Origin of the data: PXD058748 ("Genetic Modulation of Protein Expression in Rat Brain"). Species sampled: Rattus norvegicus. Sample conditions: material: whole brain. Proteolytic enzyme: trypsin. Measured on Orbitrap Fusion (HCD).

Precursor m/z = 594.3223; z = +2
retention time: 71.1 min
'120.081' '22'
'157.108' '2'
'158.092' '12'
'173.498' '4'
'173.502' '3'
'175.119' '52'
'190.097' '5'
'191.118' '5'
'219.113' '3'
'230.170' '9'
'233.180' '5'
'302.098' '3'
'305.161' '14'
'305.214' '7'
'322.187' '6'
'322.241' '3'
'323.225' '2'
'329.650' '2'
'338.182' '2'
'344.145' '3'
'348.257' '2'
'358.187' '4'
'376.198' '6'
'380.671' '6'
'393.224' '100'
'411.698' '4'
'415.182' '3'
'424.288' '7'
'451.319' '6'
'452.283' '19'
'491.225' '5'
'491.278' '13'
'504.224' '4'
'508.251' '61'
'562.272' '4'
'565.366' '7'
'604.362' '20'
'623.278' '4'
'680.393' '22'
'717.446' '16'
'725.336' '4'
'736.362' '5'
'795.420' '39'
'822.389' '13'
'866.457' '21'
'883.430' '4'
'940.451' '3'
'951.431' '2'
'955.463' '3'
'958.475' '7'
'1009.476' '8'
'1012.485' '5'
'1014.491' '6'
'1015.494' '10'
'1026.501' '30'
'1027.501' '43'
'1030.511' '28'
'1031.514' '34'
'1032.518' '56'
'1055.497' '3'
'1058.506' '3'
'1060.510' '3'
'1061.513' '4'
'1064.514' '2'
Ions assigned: 175.12 y1 | 322.19 y2 | 393.22 y3 | 508.25 y4 | 623.28 y5 | 736.36 y6 | 452.28 b1 | 565.37 b2 | 680.39 b3 | 795.42 b4 | 866.46 b5 | 157.11 y1-H2O | 158.09 y1-NH3 | 305.16 y2-NH3 | 376.20 y3-NH3 | 491.23 y4-NH3 | 424.29 a1 | 191.12 int. AF-CO | 219.11 int. AF | 302.10 int. DDA | 344.15 int. LDD | 415.18 int. LDDA | 120.08 immonium F | 305.21 cleaved tag
Candidate peptides:
#1 [+304.2071]-FLDDAFR: very high
Mods: a TMTpro tag on the N-terminus | Formula: C49[13C]7H83N11[15N]2O15 | Calculated monoisotopic mass: 1186.6307 Da | Precursor mass error: -0.6 ppm | Explained intensity: 52%
Likely interfering peptide: [+304.2071]-ADLLLEPYSHYR [z=3] - 338.18 y2 | 491.28 b2 | 562.27 y4 | 604.36 b3 | 717.45 b4 | 725.34 y5 | 822.39 y6 | 951.43 y7 | 1064.51 y8